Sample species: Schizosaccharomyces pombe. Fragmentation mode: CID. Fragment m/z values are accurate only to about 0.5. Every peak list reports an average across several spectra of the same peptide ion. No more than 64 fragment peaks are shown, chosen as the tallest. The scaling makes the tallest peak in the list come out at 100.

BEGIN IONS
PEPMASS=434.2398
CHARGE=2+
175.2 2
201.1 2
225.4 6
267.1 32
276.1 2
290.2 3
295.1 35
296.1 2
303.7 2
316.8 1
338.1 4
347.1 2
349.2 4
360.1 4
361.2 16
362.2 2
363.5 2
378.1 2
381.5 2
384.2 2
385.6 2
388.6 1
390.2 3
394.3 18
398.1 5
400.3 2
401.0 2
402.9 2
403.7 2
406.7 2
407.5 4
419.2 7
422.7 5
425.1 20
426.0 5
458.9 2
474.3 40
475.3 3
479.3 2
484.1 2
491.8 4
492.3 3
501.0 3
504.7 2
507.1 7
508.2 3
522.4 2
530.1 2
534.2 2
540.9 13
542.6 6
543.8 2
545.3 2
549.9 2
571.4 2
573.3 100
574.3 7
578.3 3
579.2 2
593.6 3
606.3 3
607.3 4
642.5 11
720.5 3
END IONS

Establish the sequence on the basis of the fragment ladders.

The neutral mass is 866.465 Da for the 2+ precursor at m/z 434.2398.

The y ions, taken from the C-terminus, build up from water plus a proton (19.018):
y1 175.2: +156.2 = R
y2 290.2: +115.0 = D
y3 361.2: +71.0 = A
y4 474.3: +113.1 = L/I
y5 573.3: +99.0 = V
From the final y ion to the whole peptide (MH+): 294.2 = maybe F + F, or F + M(+15.99), or M + Y, or M(+15.99) + M(+15.99); order not shown

Reading the b ions from the N-terminus, with a proton (1.007) as the start:
b2 295.1: +294.1 = maybe F + F, or F + M(+15.99), or M + Y, or M(+15.99) + M(+15.99); order not shown
b3 394.3: +99.2 = V
b5 578.3: +184.0 = maybe A + L/I, or P + S; order not shown
From the end of the b ladder to the whole peptide (MH+, less water): 271.2 = maybe D + R; order not shown

These steps get as far as {294.1}VLADR, leaving the gaps open. L is written for L/I.

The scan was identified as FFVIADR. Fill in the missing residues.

FF weighs 294.137, for the gap of 294.1.
Its calculated mass is 866.465 Da, and the precursor gives 866.465.

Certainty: almost certain, 99%
Fragment annotation:
y1: 175.2
a2: 267.1
y2: 290.2
b2: 295.1
y3: 361.2
y3 isotope: 362.2
b3: 394.3
precursor-H2O++: 425.1
y4: 474.3
y4 isotope: 475.3
a4: 479.3
y5: 573.3
y5 isotope: 574.3
b5: 578.3